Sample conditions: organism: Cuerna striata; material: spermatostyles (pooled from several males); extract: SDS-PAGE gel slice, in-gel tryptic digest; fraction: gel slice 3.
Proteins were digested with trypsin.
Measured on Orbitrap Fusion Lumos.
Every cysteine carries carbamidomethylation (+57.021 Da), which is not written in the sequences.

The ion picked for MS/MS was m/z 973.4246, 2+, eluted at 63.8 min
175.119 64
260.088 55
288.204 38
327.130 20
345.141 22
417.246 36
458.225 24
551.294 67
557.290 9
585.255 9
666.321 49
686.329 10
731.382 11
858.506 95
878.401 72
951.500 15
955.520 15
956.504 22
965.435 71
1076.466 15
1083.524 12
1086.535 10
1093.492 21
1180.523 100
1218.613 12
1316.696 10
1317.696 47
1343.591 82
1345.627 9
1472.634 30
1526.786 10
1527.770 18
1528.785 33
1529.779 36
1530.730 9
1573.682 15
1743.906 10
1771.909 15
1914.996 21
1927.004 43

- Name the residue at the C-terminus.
  Arginine, i.e. R.

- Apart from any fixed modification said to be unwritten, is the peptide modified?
  No, nothing to report.

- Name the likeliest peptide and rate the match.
  SGDLTEYSQSPDDQTFR
Probability correct: 99%

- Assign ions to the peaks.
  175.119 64 y1
260.088 55 b3
288.204 38 ?
327.130 20 int(DQT-H2O)
345.141 22 int(DQT)
417.246 36 ?
458.225 24 ?
551.294 67 y4
557.290 9 ?
585.255 9 b6-H2O
666.321 49 y5
686.329 10 ?
731.382 11 ?
858.506 95 ?
878.401 72 y7
951.500 15 ?
955.520 15 ?
956.504 22 ?
965.435 71 y8
1076.466 15 y9-NH3
1083.524 12 ?
1086.535 10 ?
1093.492 21 y9
1180.523 100 y10
1218.613 12 ?
1316.696 10 ?
1317.696 47 ?
1343.591 82 y11
1345.627 9 ?
1472.634 30 y12
1526.786 10 ?
1527.770 18 ?
1528.785 33 ?
1529.779 36 ?
1530.730 9 ?
1573.682 15 y13
1743.906 10 ?
1771.909 15 ?
1914.996 21 ?
1927.004 43 ?

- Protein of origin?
  Peptidase M14 domain-containing protein (g.25045, A0A1B6FQI7, Cuerna arida), residues 254 to 270.

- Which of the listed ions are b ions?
  b3.